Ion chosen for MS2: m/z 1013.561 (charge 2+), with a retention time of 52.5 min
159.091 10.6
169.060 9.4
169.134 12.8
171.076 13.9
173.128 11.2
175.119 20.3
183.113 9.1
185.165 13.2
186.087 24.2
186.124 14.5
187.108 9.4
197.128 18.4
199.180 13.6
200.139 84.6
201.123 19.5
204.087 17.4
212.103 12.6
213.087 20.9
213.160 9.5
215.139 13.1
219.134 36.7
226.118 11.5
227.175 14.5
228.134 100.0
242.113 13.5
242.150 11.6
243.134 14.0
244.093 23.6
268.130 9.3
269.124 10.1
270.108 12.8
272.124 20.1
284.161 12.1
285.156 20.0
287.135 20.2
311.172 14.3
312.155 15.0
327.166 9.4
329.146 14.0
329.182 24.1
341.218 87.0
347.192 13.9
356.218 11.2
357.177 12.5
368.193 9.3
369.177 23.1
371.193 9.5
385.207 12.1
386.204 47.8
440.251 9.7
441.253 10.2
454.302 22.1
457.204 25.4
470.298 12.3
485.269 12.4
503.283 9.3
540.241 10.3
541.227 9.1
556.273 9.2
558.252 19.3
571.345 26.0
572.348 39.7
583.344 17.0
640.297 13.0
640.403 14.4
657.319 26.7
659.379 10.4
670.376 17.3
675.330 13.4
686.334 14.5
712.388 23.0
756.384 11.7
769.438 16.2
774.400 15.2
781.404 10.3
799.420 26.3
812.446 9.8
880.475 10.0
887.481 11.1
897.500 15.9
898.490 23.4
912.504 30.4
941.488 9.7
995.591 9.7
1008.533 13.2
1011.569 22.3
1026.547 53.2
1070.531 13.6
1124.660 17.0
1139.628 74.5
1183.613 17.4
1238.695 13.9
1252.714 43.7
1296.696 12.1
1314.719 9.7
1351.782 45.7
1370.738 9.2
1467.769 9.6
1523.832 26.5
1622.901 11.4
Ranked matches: {"NIILEEGKEILVGDVGQTV": "very high"}
Modified residues: none; Formula: C89H152N22O31; Cleavages seen: 14 of 18; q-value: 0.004; Source protein: Cofilin-1 (CFL1, P23528); Protein's organism: Homo sapiens; Observed mass: 2025.107 Da
Fragment assignments: y2 219.134, y3 347.192, y5 503.283, y7 675.330, y8 774.400, y9 887.481, y13 1314.719, b2 228.134, b3 341.218, b4 454.302, b5 583.344, b6 712.388, b8 897.500, b9 1026.547, b10 1139.628, b11 1252.714, b12 1351.782, b14 1523.832, b15 1622.901, y2-H2O 201.123, y3-H2O 329.182, y4-H2O 386.204, y5-H2O 485.269, y7-H2O 657.319, y8-H2O 756.384, b8-NH3 880.475, b9-H2O 1008.533, a2 200.139, int. LV-CO 185.165, int. GQ 186.087, int. GK 186.124, int. II-CO 199.180, int. LV 213.160, int. LE-CO 215.139, int. II 227.175, int. LE 243.134, int. GQT-H2O 269.124, int. VGD 272.124, int. VGQ 285.156, int. GQT 287.135, int. GDVG 329.146, int. ILE 356.218, int. VGDV 371.193, int. LVGD 385.207

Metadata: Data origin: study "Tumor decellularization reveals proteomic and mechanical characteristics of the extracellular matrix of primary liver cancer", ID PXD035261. In terms of species, the sample is from Homo sapiens. Proteins were subjected to digestion with trypsin. Fragment spectra were generated by HCD and measured on Orbitrap Fusion Lumos.